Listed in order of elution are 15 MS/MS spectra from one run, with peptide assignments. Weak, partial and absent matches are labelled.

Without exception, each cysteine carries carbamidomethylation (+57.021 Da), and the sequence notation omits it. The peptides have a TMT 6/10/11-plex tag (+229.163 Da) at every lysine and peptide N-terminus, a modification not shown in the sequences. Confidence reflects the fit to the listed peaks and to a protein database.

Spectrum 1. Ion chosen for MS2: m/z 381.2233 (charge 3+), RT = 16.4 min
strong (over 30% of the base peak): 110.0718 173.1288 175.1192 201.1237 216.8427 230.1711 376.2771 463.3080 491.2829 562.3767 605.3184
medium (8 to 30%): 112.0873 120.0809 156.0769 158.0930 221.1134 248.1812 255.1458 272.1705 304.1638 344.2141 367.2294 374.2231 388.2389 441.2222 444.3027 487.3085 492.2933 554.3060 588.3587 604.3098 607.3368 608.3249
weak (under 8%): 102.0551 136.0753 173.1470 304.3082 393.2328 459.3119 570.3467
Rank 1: GSLTLHER (very high)
Modifications: only the fixed ones
Theoretical neutral mass: 1140.6454 Da
Mass error: +2.3 ppm
What each peak is: {"102.06": "imm. E", "110.07": "imm. H", "112.09": "imm. R-NH3", "158.09": "y1-NH3", "175.12": "y1", "221.11": "y3++", "230.17": "cleaved tag", "304.16": "y2", "374.22": "b2", "441.22": "y3", "459.31": "a3", "487.31": "b3", "554.31": "y4", "570.35": "b4-H2O", "588.36": "b4"}

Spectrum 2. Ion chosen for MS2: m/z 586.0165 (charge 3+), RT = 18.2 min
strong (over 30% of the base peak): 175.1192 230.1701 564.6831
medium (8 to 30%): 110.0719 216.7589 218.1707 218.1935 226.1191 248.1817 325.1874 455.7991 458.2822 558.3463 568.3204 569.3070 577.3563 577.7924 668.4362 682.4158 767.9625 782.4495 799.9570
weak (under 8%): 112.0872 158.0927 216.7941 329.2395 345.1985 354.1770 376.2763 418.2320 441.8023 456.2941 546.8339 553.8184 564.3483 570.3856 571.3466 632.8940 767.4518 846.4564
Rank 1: VSHKPSGLVM[+15.9949]AR (high)
Modifications: oxidation on M10
Theoretical neutral mass: 1755.0231 Da
Mass error: +2.6 ppm
Species: Rattus norvegicus
What each peak is: {"110.07": "imm. H", "112.09": "imm. R-NH3", "158.09": "y1-NH3", "175.12": "y1", "230.17": "cleaved tag", "329.24": "b1", "455.80": "b4++", "564.68": "precursor-CH4SO+++", "632.89": "b8++", "782.45": "y8-CH4SO", "846.46": "y8"}

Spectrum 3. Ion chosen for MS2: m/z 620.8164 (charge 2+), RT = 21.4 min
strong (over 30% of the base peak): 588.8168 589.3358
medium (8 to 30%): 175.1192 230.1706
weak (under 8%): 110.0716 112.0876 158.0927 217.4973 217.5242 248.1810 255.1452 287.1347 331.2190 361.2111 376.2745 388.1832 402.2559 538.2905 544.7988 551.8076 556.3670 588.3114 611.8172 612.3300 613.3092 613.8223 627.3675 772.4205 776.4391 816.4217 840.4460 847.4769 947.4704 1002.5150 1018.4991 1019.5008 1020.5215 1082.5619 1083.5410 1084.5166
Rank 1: MM[+15.9949]ASGLTER (high); else M[+15.9949]MASGLTER (very low)
These differ only in where the modification sits.
Modifications: oxidation on M2
Theoretical neutral mass: 1239.6154 Da
Mass error: +2.3 ppm
What each peak is for the first candidate: {"112.09": "imm. R-NH3", "158.09": "y1-NH3", "175.12": "y1", "230.17": "cleaved tag", "287.13": "y2-NH3", "361.21": "b1", "388.18": "y3-NH3", "588.82": "precursor-CH4SO++", "611.82": "precursor-H2O++", "772.42": "b6-CH4SO", "816.42": "y8-CH4SO", "1002.52": "b8-CH4SO"}

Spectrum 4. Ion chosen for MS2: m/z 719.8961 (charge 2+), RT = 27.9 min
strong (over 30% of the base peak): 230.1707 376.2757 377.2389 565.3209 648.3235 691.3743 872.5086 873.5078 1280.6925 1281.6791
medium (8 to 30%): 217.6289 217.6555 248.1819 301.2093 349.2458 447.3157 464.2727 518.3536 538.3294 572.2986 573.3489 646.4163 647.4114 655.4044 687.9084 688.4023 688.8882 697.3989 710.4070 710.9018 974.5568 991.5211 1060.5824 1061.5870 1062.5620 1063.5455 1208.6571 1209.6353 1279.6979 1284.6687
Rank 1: ATVCCELK (high)
Modifications: only the fixed ones
Theoretical neutral mass: 1437.7726 Da
Mass error: +3.5 ppm
Species: Rattus norvegicus
What each peak is: {"230.17": "cleaved tag", "301.21": "b1", "376.28": "y1", "710.90": "precursor-H2O++"}
Another precursor seems to contribute: FSTPEQAAK/2 at m/z 718.91, with y2 447.32, b2 464.27, y3 518.35, b3 565.32, y6 872.51, y8 1060.58

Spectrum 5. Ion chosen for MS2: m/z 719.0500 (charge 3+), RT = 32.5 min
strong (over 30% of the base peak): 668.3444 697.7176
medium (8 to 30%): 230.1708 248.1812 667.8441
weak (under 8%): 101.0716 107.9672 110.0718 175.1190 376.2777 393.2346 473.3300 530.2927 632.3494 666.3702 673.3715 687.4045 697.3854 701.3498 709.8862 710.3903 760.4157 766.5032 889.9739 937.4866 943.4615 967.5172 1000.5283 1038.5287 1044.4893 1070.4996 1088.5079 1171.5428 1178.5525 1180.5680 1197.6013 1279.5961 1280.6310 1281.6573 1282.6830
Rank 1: M[+15.9949]GTAVPRPPQDMGQLGVR (low)
What each peak is: {"101.07": "imm. Q", "175.12": "y1", "230.17": "cleaved tag", "632.35": "b10-NH3++", "668.34": "y12-H2O++", "697.72": "precursor-CH4SO+++", "760.42": "y7", "889.97": "y17++", "1180.57": "y11-NH3", "1197.60": "y11"}

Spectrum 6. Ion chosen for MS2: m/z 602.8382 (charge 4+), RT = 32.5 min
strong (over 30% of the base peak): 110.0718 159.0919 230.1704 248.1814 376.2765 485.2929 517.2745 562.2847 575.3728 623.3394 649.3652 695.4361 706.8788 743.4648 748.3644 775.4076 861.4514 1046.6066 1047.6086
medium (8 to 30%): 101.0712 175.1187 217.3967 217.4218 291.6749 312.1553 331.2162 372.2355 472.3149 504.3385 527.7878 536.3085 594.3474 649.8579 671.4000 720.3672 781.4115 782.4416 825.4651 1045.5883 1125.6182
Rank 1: TPGPLSSQGAPVDTQPAAQK (high)
Modifications: only the fixed ones
Theoretical neutral mass: 2407.3113 Da
Mass error: +5.1 ppm
Species: Rattus norvegicus
What each peak is: {"101.07": "imm. Q", "230.17": "cleaved tag", "312.16": "PVD internal", "331.22": "b1", "372.24": "y5++", "376.28": "y1", "485.29": "b3", "504.34": "y2", "575.37": "y3", "695.44": "b5", "743.46": "y5", "1125.62": "b10"}

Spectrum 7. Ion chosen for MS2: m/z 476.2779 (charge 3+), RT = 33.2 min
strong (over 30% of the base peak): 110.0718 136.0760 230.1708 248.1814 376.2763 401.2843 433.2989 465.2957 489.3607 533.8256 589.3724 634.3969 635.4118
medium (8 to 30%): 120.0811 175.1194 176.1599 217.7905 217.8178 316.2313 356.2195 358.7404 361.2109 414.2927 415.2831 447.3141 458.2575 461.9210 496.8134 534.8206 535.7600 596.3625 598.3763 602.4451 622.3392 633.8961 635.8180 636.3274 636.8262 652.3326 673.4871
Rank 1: M[+15.9949]FQLSQAK (high)
Modifications: oxidation on M1
Theoretical neutral mass: 1425.8056 Da
Mass error: +4.4 ppm
Species: Rattus norvegicus
What each peak is: {"120.08": "imm. F", "230.17": "cleaved tag", "376.28": "y1", "447.31": "y2", "652.33": "b3"}

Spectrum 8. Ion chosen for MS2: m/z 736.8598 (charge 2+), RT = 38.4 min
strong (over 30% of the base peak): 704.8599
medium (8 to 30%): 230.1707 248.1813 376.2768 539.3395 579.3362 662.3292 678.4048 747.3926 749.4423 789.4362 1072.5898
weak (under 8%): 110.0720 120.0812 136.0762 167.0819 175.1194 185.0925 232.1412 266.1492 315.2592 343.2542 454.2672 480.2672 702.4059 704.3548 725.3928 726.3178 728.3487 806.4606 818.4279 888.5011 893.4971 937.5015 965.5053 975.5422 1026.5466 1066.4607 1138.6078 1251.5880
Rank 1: LGMTDAFM[+15.9949]EGR (high)
Modifications: oxidation on M8
Theoretical neutral mass: 1471.7002 Da
Mass error: +3.3 ppm
Species: Rattus norvegicus
What each peak is: {"120.08": "imm. F", "175.12": "y1", "230.17": "cleaved tag", "232.14": "y2", "315.26": "a1", "343.25": "b1", "662.33": "y6-CH4SO", "704.86": "precursor-CH4SO++", "726.32": "y6", "728.35": "precursor-NH3++", "747.39": "b5", "818.43": "b6", "937.50": "a7", "965.51": "b7", "1066.46": "y10-CH4SO"}
Another precursor seems to contribute: SYVVAGSTGSPSVSYYK/3 at m/z 737.40, with y1 376.28, b2 480.27, y2 539.34, b3 579.34, b4 678.40, y3 702.41, b5 749.44, y4 789.44, b6 806.46, y5 888.50, b7 893.50, y6 975.54, y7 1072.59

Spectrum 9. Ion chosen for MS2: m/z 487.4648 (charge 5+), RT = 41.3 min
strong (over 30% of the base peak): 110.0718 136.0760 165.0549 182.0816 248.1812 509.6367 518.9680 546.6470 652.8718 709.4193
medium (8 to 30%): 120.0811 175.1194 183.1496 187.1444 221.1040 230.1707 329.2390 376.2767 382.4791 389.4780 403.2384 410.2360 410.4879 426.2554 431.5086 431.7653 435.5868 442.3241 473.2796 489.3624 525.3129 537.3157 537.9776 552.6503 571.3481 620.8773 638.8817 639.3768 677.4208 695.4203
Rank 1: VLLDGEPLVQYDHHYLHR (low)
What each peak is: {"110.07": "imm. H", "136.08": "imm. Y", "175.12": "y1", "230.17": "cleaved tag", "329.24": "b1", "442.32": "b2"}

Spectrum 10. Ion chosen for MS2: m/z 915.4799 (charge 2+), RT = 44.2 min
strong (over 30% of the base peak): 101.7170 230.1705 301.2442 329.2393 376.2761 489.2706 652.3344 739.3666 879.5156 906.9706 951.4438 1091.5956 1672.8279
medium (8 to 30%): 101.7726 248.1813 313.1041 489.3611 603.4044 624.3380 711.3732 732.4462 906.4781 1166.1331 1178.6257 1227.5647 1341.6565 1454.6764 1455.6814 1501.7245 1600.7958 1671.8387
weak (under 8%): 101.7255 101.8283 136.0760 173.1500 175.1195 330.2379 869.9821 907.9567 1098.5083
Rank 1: VCYSPDFENLK (very high)
Modifications: only the fixed ones
Theoretical neutral mass: 1828.9435 Da
Mass error: +0.9 ppm
What each peak is: {"136.08": "imm. Y", "230.17": "cleaved tag", "301.24": "a1", "329.24": "b1", "376.28": "y1", "489.27": "b2", "489.36": "y2", "603.40": "y3", "624.34": "a3", "652.33": "b3", "711.37": "a4", "732.45": "y4", "739.37": "b4", "879.52": "y5", "906.48": "precursor-H2O++", "906.97": "precursor-NH3++", "951.44": "b6", "1091.60": "y7", "1098.51": "b7", "1178.63": "y8", "1227.56": "b8", "1454.68": "b10", "1455.68": "b10 13C", "1501.72": "y10"}

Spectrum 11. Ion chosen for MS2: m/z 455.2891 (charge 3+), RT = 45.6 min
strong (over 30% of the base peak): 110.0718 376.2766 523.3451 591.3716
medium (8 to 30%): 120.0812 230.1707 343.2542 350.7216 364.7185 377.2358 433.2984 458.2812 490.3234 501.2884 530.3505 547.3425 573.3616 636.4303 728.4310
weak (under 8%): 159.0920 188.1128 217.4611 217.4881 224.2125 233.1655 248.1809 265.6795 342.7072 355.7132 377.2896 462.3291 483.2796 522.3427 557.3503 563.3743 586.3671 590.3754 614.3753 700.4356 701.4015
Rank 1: FITHLFK (very high)
Modifications: only the fixed ones
Theoretical neutral mass: 1362.8429 Da
Mass error: +1.9 ppm
What each peak is: {"110.07": "imm. H", "120.08": "imm. F", "230.17": "cleaved tag", "355.71": "b4-H2O++", "364.72": "b4++", "376.28": "y1", "377.24": "b1", "462.33": "a2", "490.32": "b2", "523.35": "y2", "563.37": "a3", "573.36": "b3-H2O", "591.37": "b3", "636.43": "y3", "700.44": "a4", "728.43": "b4"}

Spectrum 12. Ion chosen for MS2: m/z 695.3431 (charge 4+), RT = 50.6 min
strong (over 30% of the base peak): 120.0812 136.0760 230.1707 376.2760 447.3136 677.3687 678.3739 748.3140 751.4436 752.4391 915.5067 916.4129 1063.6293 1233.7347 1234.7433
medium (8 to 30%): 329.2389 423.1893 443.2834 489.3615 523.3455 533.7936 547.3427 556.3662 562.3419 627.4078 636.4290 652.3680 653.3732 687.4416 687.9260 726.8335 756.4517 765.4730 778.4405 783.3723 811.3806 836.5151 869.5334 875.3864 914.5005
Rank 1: NECDPALALLSDYVLHNSNTM[+15.9949]R (low)
What each peak is: {"136.08": "imm. Y", "230.17": "cleaved tag", "726.83": "y12++", "748.31": "b4", "783.37": "y13++", "811.38": "y7-CH4SO", "875.39": "y7", "916.41": "b6"}
Another precursor seems to contribute: GFAFVYFENVDDAK/3 at m/z 694.03, with y1 376.28, y2 447.31, y3 562.34, b4 652.37, y4 677.37, b6 914.50

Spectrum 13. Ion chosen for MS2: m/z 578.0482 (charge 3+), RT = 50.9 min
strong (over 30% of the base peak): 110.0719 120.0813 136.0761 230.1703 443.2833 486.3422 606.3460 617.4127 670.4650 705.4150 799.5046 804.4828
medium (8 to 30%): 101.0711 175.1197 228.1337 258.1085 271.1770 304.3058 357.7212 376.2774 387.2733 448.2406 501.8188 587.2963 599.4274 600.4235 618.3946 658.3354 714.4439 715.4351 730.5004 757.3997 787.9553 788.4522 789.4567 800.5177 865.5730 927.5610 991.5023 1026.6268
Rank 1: LPQILAHLGALK (moderate)
What each peak is: {"101.07": "imm. Q", "110.07": "imm. H", "230.17": "cleaved tag", "376.28": "y1", "501.82": "b7++", "617.41": "y4", "730.50": "y5", "865.57": "b6"}
Another precursor seems to contribute: ENNAVYAFLGLTAPPGSK/4 at m/z 577.58, with b3 587.30, b4 658.34, b5 757.40, b7 991.50

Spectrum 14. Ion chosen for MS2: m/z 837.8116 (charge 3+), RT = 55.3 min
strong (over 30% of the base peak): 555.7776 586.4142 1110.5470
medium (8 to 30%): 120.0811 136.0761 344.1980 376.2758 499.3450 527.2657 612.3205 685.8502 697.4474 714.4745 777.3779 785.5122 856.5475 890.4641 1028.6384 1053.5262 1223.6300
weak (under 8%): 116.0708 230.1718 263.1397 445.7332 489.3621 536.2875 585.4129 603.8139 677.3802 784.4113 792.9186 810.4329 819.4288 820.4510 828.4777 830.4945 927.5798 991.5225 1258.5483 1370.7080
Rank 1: MGGSSGALYGLFLTAAAQPLK (very high)
Modifications: only the fixed ones
Theoretical neutral mass: 2510.3973 Da
Mass error: +6.3 ppm
Species: Rattus norvegicus
What each peak is: {"120.08": "imm. F", "136.08": "imm. Y", "230.17": "cleaved tag", "376.28": "y1", "489.36": "y2", "586.41": "y3", "697.45": "y4-NH3", "714.47": "y4", "777.38": "b7", "785.51": "y5", "856.55": "y6", "890.46": "b8", "927.58": "y7", "1028.64": "y8", "1053.53": "b9", "1110.55": "b10", "1223.63": "b11", "1370.71": "b12"}

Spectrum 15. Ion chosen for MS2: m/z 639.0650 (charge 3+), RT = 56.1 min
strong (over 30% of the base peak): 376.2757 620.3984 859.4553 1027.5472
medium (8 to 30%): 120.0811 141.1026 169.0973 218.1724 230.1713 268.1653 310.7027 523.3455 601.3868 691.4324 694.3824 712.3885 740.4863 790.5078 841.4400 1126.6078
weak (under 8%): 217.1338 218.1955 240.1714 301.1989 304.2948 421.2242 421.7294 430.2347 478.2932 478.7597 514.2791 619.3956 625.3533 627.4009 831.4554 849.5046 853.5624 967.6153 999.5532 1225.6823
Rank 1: NIIGLLNVFTPQK (very high)
Modifications: only the fixed ones
Theoretical neutral mass: 1914.1708 Da
Mass error: +1.2 ppm
What each peak is: {"120.08": "imm. F", "230.17": "cleaved tag", "301.20": "y3++", "376.28": "y1", "601.39": "y3", "627.40": "b4", "740.49": "b5", "849.50": "y5", "853.56": "b6", "967.62": "b7"}

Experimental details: The sample was obtained from Rattus norvegicus. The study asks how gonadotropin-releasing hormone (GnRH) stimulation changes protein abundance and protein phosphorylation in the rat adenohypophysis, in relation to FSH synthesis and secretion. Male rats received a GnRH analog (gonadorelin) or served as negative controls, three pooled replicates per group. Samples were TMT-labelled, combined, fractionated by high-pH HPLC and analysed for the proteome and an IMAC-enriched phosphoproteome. Sample conditions: material: adenohypophysis; multiplexed conditions: negative control and GnRH (gonadorelin) treated. Proteolytic enzyme: trypsin. MS2 spectra: HCD, acquired on Q Exactive HF.